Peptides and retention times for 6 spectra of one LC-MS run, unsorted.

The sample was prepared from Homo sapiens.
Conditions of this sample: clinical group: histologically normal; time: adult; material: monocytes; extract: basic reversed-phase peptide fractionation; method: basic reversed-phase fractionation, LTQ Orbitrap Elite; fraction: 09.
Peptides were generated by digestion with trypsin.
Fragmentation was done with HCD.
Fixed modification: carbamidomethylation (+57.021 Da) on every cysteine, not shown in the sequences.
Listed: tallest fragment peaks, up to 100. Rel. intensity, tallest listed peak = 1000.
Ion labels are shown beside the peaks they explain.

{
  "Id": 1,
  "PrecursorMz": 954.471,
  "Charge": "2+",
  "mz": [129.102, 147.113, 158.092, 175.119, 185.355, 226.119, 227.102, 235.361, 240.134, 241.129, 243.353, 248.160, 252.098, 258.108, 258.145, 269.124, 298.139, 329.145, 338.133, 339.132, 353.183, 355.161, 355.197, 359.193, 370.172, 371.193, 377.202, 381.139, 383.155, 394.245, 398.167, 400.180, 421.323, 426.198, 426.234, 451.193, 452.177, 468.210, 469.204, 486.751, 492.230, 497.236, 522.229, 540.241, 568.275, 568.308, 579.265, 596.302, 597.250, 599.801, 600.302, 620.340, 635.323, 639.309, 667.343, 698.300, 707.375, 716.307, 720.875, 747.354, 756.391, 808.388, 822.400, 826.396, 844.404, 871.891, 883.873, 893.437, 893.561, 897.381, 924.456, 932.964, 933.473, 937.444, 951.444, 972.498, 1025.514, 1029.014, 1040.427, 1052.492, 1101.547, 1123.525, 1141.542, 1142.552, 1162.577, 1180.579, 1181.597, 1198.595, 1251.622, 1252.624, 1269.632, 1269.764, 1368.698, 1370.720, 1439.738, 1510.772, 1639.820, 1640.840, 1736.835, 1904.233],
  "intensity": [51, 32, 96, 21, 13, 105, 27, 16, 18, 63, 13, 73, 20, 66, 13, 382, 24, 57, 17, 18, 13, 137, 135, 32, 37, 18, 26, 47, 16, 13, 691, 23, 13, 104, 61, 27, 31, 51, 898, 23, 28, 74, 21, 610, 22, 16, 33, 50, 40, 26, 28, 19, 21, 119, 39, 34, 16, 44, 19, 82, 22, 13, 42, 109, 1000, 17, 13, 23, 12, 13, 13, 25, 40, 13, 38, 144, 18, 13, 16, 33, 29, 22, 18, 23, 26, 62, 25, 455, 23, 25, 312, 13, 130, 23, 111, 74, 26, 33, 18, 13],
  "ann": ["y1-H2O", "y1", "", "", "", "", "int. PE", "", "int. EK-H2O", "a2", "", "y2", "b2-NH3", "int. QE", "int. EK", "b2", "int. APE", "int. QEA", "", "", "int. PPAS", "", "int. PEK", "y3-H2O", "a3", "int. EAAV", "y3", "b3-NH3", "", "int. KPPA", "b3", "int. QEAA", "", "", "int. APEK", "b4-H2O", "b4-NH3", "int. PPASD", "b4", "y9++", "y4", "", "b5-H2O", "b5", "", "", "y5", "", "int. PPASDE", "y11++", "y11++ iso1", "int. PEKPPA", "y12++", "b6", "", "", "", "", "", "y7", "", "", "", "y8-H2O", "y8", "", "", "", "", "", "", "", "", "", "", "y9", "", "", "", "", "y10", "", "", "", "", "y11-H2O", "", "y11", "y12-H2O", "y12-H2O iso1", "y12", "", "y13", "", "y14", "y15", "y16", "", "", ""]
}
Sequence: (+43.01)-PQEAAVAPEKPPASDETK
Est. probability: 99%
Lower-ranked matches: none
RT: 21.2 min

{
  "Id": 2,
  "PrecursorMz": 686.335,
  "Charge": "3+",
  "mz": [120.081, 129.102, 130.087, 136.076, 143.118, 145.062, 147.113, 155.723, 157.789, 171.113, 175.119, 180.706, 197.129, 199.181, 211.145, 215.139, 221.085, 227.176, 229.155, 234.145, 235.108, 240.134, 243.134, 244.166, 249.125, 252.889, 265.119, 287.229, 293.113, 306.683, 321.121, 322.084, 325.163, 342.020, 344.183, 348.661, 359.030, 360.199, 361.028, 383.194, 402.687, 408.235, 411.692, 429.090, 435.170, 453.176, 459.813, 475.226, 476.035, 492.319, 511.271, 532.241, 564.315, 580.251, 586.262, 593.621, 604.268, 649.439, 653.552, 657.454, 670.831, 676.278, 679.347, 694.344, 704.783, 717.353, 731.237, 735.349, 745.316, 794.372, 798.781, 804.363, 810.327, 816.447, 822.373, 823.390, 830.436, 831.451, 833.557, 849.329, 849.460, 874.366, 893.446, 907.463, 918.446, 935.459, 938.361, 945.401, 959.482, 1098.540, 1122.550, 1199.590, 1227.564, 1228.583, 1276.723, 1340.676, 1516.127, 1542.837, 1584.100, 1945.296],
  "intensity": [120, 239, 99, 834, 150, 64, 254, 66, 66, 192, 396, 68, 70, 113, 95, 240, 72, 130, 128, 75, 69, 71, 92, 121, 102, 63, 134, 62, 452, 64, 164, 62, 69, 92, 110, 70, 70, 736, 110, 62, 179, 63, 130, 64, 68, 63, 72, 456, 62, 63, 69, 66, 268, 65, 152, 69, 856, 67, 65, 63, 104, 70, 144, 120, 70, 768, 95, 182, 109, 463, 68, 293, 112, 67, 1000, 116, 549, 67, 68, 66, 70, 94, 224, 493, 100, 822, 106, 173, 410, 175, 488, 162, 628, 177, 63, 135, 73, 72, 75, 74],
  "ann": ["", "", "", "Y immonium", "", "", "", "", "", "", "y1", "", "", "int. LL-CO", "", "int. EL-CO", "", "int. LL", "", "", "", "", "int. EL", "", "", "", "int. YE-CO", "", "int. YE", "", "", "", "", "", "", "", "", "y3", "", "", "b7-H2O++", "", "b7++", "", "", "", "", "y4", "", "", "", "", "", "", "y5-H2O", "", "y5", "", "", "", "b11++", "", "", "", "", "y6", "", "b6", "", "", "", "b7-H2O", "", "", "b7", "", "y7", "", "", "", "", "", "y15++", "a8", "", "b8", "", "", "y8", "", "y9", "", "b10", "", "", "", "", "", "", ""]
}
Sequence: DRVYSNSIYELLEN(+0.98)GQR
Est. probability: 99%
Lower-ranked matches: none
RT: 58.8 min

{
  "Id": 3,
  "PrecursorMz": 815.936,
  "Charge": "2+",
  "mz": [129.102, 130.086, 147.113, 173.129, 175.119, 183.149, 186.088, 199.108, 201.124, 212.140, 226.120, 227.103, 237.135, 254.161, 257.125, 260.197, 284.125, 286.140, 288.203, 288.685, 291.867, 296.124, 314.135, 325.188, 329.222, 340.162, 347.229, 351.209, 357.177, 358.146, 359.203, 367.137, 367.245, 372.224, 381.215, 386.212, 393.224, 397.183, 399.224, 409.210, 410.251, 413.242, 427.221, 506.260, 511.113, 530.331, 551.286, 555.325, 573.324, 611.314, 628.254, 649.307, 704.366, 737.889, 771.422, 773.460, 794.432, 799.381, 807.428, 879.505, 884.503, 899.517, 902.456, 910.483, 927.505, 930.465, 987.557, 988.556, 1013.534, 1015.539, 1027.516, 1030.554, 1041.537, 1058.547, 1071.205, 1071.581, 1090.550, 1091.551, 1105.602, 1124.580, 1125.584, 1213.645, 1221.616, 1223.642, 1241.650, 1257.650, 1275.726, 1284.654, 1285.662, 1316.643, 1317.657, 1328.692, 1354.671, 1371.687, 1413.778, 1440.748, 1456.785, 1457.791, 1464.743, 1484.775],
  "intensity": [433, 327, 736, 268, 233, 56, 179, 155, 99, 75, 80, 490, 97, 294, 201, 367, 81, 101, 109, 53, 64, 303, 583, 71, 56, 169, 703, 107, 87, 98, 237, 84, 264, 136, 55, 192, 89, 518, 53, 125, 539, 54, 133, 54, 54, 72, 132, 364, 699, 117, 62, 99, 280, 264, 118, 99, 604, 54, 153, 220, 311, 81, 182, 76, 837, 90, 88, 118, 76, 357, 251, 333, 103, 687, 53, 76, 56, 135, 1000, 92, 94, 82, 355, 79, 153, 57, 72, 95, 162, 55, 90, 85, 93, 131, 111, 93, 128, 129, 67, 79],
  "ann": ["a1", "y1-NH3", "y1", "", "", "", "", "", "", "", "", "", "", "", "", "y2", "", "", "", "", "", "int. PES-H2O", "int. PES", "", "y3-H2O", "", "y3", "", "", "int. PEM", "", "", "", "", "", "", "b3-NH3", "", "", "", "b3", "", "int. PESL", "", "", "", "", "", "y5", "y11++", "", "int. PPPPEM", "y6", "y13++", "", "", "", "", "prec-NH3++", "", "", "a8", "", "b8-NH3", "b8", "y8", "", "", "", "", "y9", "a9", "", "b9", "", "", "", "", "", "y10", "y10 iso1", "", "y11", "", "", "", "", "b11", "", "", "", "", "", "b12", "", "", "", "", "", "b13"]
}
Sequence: (+43.01)-LPRPPPPEMPESLK
Est. probability: 99%
Lower-ranked matches: none
RT: 47.4 min

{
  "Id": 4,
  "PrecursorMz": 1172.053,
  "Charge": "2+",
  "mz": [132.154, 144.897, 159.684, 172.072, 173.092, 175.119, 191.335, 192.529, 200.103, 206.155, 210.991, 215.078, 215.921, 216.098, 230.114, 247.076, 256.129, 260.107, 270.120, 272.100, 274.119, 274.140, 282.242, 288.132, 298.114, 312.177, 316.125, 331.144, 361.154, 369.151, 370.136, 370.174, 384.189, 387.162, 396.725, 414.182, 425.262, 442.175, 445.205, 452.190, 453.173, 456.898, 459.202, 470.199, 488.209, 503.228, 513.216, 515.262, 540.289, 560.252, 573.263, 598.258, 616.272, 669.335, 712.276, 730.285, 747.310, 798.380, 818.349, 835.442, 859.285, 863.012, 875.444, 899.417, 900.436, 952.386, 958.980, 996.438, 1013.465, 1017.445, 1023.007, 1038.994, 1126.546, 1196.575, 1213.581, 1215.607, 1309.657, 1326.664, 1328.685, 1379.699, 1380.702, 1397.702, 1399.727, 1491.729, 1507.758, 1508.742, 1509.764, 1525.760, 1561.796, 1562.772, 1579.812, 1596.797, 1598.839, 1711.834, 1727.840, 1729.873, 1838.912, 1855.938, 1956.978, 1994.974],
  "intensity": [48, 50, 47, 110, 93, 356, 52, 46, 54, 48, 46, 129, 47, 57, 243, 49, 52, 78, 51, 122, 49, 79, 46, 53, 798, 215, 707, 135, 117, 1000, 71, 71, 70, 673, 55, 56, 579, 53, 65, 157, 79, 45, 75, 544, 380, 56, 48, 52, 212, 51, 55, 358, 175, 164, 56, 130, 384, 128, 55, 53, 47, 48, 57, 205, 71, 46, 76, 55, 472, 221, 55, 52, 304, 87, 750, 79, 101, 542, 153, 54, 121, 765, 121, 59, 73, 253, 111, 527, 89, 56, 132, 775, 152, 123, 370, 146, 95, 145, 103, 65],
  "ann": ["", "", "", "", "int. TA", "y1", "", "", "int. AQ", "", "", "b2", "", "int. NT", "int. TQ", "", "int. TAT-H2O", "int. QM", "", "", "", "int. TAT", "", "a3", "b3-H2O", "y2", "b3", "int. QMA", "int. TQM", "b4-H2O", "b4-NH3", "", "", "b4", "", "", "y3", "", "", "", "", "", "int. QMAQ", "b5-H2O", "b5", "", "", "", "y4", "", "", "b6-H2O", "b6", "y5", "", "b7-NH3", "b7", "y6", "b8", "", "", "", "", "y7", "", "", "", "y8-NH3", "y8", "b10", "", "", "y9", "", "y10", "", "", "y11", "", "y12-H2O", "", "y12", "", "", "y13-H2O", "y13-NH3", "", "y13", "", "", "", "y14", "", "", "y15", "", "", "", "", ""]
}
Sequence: (+43.01)-GNTATQMAQALSLNTEEDIHR
Est. probability: 99%
Lower-ranked matches: none
RT: 60.1 min

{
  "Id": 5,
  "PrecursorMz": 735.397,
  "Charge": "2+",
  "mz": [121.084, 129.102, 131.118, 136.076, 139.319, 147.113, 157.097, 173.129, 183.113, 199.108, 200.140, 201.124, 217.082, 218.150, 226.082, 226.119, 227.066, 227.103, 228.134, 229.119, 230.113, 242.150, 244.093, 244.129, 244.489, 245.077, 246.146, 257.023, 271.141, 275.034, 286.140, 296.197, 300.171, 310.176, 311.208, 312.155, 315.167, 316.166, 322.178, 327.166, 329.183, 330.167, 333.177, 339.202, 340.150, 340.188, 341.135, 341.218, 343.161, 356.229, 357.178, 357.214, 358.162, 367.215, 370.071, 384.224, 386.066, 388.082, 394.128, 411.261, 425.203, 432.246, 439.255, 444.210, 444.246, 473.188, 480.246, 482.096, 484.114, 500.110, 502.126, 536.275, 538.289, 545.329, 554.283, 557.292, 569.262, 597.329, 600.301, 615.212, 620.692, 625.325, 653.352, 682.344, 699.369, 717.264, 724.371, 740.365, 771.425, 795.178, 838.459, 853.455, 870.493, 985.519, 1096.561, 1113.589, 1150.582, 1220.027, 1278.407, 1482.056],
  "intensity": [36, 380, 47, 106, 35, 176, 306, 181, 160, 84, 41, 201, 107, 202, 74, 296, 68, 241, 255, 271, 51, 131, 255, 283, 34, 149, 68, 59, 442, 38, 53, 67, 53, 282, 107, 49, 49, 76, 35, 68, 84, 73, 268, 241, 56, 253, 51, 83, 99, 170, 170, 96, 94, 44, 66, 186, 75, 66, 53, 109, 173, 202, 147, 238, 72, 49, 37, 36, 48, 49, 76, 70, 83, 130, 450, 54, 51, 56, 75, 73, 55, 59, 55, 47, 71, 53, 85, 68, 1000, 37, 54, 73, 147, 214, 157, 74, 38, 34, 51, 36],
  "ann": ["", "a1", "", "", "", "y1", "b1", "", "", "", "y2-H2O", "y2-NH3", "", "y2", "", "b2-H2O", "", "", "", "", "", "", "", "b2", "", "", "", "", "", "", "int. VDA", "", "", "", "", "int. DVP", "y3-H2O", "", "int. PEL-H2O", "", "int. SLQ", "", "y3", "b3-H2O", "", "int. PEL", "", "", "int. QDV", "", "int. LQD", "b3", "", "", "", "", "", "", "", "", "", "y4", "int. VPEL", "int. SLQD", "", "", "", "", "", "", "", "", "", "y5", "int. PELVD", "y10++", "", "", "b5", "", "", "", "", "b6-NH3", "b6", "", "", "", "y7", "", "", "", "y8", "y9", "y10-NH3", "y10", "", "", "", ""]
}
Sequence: (+43.01)-LSLQDVPELVDAK
Est. probability: 99%
Lower-ranked matches: none
RT: 69.6 min

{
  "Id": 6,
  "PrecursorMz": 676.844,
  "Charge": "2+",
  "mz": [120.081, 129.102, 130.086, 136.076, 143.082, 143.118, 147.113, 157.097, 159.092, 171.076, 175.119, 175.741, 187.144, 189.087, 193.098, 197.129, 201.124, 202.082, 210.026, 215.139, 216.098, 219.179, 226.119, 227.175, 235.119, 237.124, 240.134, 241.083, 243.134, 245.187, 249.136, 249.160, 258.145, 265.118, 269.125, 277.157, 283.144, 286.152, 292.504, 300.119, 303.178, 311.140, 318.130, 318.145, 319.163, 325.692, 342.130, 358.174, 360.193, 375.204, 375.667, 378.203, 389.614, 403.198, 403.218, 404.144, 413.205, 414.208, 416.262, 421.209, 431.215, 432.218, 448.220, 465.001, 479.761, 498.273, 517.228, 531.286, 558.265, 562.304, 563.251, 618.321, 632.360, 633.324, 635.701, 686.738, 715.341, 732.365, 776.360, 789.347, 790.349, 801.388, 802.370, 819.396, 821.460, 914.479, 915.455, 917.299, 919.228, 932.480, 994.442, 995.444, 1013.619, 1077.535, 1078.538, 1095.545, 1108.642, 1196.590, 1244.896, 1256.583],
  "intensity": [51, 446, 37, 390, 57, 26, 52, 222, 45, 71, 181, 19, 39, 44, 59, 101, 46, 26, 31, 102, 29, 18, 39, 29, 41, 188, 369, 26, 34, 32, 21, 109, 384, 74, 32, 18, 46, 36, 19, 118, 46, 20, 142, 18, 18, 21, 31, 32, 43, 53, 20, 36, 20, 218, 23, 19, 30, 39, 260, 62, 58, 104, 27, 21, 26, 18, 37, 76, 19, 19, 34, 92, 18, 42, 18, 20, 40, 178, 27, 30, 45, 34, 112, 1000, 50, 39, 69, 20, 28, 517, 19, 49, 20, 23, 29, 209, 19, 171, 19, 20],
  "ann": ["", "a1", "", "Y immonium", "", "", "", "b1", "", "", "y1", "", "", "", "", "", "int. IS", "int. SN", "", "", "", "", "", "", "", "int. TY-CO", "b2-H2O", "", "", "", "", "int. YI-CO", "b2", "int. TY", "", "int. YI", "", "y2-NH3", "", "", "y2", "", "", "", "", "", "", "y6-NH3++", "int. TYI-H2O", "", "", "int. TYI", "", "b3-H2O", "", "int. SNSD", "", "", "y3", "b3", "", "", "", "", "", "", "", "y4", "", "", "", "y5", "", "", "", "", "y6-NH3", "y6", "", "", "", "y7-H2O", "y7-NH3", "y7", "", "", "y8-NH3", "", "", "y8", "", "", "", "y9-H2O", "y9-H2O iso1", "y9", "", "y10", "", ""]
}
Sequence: (+43.01)-ITYISNSDLQR
Est. probability: 99%
Lower-ranked matches: none
RT: 50.6 min